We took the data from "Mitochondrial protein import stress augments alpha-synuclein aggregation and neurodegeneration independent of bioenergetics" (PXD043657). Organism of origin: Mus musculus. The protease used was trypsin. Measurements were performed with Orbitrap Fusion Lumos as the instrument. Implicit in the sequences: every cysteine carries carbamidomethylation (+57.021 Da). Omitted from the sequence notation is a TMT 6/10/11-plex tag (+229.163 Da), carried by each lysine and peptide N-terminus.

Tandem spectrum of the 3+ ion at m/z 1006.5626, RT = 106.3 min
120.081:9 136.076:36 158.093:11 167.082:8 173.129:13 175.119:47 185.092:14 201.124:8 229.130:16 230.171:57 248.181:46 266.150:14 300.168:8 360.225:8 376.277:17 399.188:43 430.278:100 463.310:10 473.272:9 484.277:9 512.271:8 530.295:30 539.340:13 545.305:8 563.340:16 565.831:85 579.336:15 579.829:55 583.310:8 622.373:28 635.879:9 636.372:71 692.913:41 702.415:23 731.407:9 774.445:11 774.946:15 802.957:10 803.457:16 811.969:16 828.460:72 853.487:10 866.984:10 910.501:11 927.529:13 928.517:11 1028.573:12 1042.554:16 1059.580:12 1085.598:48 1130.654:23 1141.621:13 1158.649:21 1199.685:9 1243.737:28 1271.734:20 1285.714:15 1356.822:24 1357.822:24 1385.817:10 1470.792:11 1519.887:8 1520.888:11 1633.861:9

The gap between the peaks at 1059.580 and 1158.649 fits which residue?
Spacing 99.069 -> valine (V), residue mass 99.068.

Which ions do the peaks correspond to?
175.119	y1
430.278	y4
545.305	y5
731.407	y7
828.460	y8
927.529	y9
1028.573	y10
1085.598	y11
1285.714	y13
1470.792	y15
1633.861	y16
563.340	b3
360.225	b4++
473.272	b6++
1059.580	b7
530.295	b7++
1158.649	b8
579.829	b8++
1271.734	b9
636.372	b9++
692.913	b10++
774.445	b11++
802.957	b12++
866.984	b13++
910.501	b14++
158.093	y1-NH3
229.130	y2-NH3
300.168	y3-NH3
702.415	b4-NH3
928.517	b6-NH3
1042.554	b7-NH3
1141.621	b8-NH3
1130.654	a8
1243.737	a9
167.082	int. PS-H2O
173.129	int. SI-CO
185.092	int. PS
201.124	int. SI
399.188	int. PSVD
512.271	int. PSVDL
583.310	int. PSVDLA
136.076	imm(Y)
230.171	cleaved tag
774.946	b11++ M+1
803.457	b12++ M+1

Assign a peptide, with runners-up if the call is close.
YGIRPENVIIYGQSIGTVPSVDLAAR
How sure: almost certain, 99%

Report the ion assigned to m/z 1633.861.
The peak at m/z 1633.861 belongs to y16, i.e. the last 16 residues (YGQSIGTVPSVDLAAR), charge 1+.